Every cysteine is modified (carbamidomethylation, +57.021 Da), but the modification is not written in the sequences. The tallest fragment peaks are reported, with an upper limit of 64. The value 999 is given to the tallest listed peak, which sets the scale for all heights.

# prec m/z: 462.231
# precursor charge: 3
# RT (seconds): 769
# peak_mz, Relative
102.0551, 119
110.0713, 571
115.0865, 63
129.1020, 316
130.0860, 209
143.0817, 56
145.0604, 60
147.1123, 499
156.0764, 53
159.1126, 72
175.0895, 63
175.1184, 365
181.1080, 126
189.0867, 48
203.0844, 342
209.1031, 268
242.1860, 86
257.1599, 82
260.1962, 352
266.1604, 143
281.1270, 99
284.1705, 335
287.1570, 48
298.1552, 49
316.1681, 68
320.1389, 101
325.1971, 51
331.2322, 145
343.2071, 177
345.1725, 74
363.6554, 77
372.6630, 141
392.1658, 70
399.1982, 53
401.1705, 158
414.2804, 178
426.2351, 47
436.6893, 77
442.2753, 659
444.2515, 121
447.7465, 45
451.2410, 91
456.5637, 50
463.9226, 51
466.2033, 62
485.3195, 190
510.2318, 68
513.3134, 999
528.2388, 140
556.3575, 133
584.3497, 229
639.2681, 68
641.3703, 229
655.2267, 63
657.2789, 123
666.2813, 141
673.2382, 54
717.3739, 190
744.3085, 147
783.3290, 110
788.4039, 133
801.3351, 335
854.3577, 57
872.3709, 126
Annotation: 102.06 = imm. E, 110.07 = imm. H, 115.09 = internal AA-28, 129.10 = y1-18, 130.09 = y1-17, 143.08 = internal AA, 145.06 = internal GS, 147.11 = y1, 257.16 = b5^2, 266.16 = y2-18, 284.17 = y2, 320.14 = y5-18^2, 325.20 = b3-18, 343.21 = b3, 363.66 = y6-18^2, 372.66 = y6^2, 392.17 = y7-18^2, 399.20 = y3, 401.17 = y7^2, 414.28 = a4, 436.69 = y8^2, 442.28 = b4, 485.32 = a5, 510.23 = y4-18, 513.31 = b5, 528.24 = y4, 556.36 = a6, 584.35 = b6, 639.27 = y5-18, 641.37 = b7, 657.28 = y5, 744.31 = y6, 783.33 = y7-18, 801.34 = y7, 854.36 = y8-18, 872.37 = y8
ID: RVSVAAGSEEDHK
Reliability: very high, 99%
Also possible: none in contention
Monoisotopic mass: 1383.6743 Da | Share of listed intensity explained: 68% | From protein: DNA-directed RNA polymerase I subunit RPA49 (POLR1E, Q9GZS1) | Organism: Homo sapiens | Order not shown by the fragments: R1-S3

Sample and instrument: organism=Homo sapiens. Sample conditions: strain: K562; treatment: none (nuclear proteome); extract: nuclear extract, FASP digest; method: label-free, SAX fractionation; fraction: SAX pH 11. Peptides were produced with trypsin as the protease. How were the ions fragmented? By HCD.